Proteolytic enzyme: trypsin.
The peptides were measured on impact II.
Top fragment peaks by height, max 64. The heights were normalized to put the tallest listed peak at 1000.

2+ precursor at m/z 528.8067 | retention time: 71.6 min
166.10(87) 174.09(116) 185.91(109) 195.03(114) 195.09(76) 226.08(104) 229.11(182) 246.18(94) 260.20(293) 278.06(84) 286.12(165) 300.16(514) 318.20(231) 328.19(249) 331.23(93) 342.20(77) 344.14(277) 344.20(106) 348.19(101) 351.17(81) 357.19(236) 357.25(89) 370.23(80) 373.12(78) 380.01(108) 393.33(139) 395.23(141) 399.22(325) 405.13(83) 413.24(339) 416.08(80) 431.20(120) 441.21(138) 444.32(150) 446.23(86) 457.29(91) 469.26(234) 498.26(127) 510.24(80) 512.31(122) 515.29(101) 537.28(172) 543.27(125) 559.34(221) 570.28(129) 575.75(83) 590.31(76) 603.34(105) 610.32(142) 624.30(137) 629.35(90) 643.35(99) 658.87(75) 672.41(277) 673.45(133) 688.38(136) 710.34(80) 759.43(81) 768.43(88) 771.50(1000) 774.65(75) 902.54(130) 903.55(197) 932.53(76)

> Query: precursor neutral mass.
1055.599 Da = 2 × (m/z − 1.00728).

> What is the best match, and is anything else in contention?
1) GPMVLDALIK (prob. 98%)

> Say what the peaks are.
260.20  y(2)
286.12  b(3)
444.32  y(4)
559.34  y(5)
771.50  y(7)
902.54  y(8)